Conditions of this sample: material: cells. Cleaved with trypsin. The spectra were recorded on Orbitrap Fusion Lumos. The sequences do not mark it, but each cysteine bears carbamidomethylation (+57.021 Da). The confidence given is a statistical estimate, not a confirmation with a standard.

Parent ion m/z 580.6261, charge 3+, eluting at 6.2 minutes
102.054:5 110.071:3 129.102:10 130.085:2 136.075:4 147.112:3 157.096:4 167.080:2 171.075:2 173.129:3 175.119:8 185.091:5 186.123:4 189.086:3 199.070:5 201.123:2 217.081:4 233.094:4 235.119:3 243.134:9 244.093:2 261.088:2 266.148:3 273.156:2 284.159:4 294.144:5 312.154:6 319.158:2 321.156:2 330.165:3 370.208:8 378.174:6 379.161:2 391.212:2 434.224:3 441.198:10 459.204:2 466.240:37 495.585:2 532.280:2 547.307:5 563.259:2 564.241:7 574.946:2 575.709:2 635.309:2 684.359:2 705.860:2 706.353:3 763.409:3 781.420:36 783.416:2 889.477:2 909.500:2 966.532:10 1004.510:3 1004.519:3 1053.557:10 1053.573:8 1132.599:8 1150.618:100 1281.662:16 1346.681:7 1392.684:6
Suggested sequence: ESIEMPSGKPHLGTEK
ID confidence: high
Formula: C74H122N20O26S
Precursor error: +0.3 ppm
Explained intensity: 72%
Bonds covered: 12 of 15
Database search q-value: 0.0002
Precursor neutral mass: 1738.856 Da
Residues the ladder does not order: E1-S2, G13-E15
Ion assignments:
m/z 102.05: a1
m/z 110.07: imm(H)
m/z 129.10: y1-H2O
m/z 130.09: y1-NH3
m/z 147.11: y1
m/z 157.10: internal-PS-CO
m/z 167.08: internal-PS-H2O
m/z 173.13: internal-SI-CO
m/z 185.09: internal-PS
m/z 186.12: internal-GK
m/z 189.09: a2
m/z 199.07: b2-H2O
m/z 201.12: internal-SI
m/z 217.08: b2
m/z 233.09: internal-EM-CO
m/z 235.12: internal-PH
m/z 243.13: internal-IE
m/z 261.09: internal-EM
m/z 273.16: internal-SGK
m/z 312.15: b3-H2O
m/z 330.17: b3
m/z 370.21: internal-PSGK
m/z 391.21: y7++
m/z 434.22: y4
m/z 441.20: b4-H2O
m/z 459.20: b4
m/z 547.31: y5
m/z 574.95: prec-NH3+++
m/z 635.31: internal-PHLGTE
m/z 684.36: y6
m/z 705.86: y13++
m/z 763.41: y7-H2O
m/z 781.42: y7
m/z 909.50: y8
m/z 966.53: y9
m/z 1053.57: y10
m/z 1132.60: y11-H2O
m/z 1150.62: y11
m/z 1281.66: y12
m/z 1392.68: y13-H2O